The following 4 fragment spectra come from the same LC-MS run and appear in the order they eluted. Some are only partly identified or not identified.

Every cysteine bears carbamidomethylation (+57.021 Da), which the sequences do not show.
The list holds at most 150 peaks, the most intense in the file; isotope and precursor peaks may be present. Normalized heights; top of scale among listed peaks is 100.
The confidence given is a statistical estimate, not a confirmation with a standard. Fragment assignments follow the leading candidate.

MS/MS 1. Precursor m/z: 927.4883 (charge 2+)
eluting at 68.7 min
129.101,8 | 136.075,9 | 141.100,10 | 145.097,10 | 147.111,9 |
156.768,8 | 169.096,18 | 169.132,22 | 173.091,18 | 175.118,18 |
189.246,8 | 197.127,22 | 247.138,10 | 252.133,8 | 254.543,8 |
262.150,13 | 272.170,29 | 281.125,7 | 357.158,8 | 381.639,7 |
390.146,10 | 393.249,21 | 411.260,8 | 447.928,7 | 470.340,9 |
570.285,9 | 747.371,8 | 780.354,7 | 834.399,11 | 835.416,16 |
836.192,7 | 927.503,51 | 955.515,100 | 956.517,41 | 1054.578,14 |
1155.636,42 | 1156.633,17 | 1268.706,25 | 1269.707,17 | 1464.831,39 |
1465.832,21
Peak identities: 175.118 y(1), 262.150 y(2), 955.515 y(9), 1054.578 y(10), 1155.636 y(11), 1268.706 y(12), 1464.831 y(14), 173.091 b(2), 390.146 b(4), 570.285 y(5)-NH3, 145.097 a(2), 141.100 int AP-CO, 169.096 int AP, 169.132 int PV-CO, 197.127 int PV, 357.158 int CPV, 411.260 int PVLT, 956.517 y(9) iso1, 1156.633 y(11) iso1, 1269.707 y(12) iso1, 1465.832 y(14) iso1
Possible sequences: {"TAGCPVLTVPLSAPVESR": "90%"}
Mods: only the fixed ones
Precursor error: -5.2 ppm
Intensity explained: 66%

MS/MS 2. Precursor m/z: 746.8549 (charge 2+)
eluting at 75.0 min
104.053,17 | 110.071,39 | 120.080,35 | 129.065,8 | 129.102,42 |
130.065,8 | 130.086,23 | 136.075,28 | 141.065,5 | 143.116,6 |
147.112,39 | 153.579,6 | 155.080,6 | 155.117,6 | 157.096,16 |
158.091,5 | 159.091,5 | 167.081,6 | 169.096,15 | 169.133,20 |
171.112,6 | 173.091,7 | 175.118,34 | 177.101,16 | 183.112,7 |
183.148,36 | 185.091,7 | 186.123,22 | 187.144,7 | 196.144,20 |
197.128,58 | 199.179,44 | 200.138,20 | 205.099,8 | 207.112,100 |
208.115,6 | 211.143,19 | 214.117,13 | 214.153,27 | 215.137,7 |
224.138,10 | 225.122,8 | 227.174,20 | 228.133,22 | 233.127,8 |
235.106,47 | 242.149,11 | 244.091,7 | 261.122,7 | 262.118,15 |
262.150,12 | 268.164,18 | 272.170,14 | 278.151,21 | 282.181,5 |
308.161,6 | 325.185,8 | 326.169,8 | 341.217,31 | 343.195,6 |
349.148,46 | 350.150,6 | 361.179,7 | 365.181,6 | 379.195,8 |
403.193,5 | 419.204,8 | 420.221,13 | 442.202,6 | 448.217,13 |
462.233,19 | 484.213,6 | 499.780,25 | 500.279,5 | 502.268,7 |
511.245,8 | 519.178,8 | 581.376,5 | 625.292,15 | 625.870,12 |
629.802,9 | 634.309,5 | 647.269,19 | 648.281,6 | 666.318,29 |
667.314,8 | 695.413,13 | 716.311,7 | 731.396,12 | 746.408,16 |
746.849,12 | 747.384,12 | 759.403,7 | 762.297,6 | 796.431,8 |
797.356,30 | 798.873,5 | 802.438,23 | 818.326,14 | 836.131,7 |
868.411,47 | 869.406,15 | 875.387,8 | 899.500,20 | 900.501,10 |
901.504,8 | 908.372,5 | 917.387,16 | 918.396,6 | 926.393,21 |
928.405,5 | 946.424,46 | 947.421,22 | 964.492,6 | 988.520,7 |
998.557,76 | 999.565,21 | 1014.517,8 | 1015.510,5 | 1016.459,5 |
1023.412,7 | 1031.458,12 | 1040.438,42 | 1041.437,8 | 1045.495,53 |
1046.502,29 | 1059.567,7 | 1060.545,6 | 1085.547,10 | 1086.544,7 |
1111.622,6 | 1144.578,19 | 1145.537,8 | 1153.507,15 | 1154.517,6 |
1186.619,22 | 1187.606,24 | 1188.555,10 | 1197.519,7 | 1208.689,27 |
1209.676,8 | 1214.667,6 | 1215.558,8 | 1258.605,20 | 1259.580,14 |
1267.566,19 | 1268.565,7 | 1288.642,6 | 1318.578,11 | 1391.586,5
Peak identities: 147.112 y(1), 278.151 y(2), 365.181 y(3), 462.233 y(4), 625.292 y(5), 762.297 y(6), 875.387 y(7), 946.424 y(8), 1045.495 y(9), 1258.605 y(11), 629.802 y(11)^2+, 235.106 b(2), 349.148 b(3), 448.217 b(4), 731.396 b(7), 868.411 b(8), 1215.558 b(11), 129.102 y(1)-H2O, 130.086 y(1)-NH3, 261.122 y(2)-NH3, 928.405 y(8)-H2O, 207.112 a(2), 420.221 a(4), 746.849 prec^2+, 104.053 immonium M, 120.080 immonium F, 136.075 immonium Y, 208.115 a(2) iso1, 350.150 b(3) iso1, 947.421 y(8) iso1, 1046.502 y(9) iso1
Possible sequences: {"SFNVVALDYPSMK with a sodium ion in place of a proton (+21.982 Da); the site is not settled": "90%"}

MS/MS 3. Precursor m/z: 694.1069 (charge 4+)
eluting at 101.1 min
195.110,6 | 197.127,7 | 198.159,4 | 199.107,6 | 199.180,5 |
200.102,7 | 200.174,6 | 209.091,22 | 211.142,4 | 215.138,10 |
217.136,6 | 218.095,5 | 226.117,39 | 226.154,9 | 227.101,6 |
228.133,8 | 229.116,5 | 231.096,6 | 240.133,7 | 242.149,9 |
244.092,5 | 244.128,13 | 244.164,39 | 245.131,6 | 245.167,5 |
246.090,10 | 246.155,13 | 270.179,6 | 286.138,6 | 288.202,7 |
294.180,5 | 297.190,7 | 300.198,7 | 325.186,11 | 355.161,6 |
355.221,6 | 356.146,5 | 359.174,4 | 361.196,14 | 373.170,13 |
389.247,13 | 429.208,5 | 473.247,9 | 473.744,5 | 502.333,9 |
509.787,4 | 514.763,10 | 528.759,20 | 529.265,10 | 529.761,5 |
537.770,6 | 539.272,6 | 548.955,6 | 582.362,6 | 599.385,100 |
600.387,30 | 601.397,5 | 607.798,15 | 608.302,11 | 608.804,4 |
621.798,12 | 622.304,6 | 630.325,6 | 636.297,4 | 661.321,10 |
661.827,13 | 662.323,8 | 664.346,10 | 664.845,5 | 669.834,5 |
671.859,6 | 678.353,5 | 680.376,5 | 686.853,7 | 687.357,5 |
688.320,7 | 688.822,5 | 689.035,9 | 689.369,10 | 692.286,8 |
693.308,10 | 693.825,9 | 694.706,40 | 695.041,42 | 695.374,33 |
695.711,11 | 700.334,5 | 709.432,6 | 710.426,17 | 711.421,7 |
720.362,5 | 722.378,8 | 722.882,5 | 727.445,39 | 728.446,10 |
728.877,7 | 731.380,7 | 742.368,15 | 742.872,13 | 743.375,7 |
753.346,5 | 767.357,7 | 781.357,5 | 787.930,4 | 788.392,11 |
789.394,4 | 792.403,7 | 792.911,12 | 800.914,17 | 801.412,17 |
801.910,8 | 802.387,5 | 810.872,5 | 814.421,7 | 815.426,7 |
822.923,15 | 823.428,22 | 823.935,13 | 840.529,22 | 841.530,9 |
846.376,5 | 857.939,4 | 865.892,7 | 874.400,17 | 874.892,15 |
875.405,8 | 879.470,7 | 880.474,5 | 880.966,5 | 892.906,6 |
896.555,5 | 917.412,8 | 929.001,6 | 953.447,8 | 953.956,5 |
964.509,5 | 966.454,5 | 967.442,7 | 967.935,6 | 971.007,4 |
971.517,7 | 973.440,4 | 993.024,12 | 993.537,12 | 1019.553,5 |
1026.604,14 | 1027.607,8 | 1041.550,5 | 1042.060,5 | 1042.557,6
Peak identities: no ion series assigned
Possible sequences: unknown

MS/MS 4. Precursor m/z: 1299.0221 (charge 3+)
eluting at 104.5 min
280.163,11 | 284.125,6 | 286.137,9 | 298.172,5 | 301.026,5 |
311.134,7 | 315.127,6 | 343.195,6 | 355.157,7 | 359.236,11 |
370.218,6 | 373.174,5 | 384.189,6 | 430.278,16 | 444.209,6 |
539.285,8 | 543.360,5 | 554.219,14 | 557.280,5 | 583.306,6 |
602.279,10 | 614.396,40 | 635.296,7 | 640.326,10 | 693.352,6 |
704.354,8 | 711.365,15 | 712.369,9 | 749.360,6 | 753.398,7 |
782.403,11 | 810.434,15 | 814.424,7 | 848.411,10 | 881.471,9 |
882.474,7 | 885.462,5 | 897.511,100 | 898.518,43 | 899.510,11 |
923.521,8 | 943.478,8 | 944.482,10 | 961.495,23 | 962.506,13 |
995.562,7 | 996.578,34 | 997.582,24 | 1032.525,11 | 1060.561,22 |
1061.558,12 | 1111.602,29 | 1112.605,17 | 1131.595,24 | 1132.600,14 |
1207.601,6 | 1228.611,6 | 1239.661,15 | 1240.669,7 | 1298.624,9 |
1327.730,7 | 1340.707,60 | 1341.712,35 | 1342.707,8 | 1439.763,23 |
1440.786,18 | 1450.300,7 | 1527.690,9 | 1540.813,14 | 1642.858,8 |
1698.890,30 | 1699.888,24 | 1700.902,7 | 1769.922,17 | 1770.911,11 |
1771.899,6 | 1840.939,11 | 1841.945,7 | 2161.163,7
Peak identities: 359.236 y(3), 430.278 y(4), 543.360 y(5), 614.396 y(6), 897.511 y(9), 996.578 y(10), 1111.602 y(11), 1239.661 y(12), 1340.707 y(13), 1439.763 y(14), 1540.813 y(15), 1698.890 y(17), 1769.922 y(18), 885.462 y(18)^2+, 1840.939 y(19), 848.411 b(8), 961.495 b(9), 1060.561 b(10), 1131.595 b(11), 1327.730 b(13), 943.478 b(9)-H2O, 280.163 int PVT-H2O, 284.125 int PAD, 286.137 int VGE, 298.172 int PVT, 315.127 int GEGA, 343.195 int TQL, 355.157 int PADA, 444.209 int VTQD, 583.306 int PVTVGE, 898.518 y(9) iso1, 944.482 b(9)-H2O iso1, 962.506 b(9) iso1, 997.582 y(10) iso1, 1061.558 b(10) iso1, 1112.605 y(11) iso1, 1132.600 b(11) iso1, 1240.669 y(12) iso1, 1341.712 y(13) iso1, 1342.707 y(13) iso2, 1699.888 y(17) iso1, 1700.902 y(17) iso2, 1770.911 y(18) iso1, 1771.899 y(18) iso2, 1841.945 y(19) iso1
Possible sequences: {"VFLGSDTQLVAPVTVGEGAVIAAGTTVTQDVPADALAIAR as its M+1 isotope": "90%"}
Mods: none
Intensity explained: 74%

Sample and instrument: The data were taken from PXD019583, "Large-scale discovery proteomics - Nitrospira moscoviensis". The analysed material came from Nitrospira moscoviensis. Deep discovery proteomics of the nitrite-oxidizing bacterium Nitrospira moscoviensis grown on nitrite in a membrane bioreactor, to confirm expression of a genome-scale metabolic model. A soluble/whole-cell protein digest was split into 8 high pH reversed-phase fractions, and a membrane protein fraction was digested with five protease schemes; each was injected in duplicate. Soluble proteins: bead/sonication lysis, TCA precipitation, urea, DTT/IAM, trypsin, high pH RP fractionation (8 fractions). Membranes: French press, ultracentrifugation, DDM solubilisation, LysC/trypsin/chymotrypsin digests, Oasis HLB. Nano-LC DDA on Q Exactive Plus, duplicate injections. Experimental condition: run type: fraction series; strain: M-1; genome: NZ_CP011801.1; material: cells; medium: NOB mineral salts medium with nitrite; setting: membrane bioreactor, steady state; extract: soluble protein fraction, high pH reversed-phase fractionated; fraction: high pH fraction 6. The protease here was trypsin.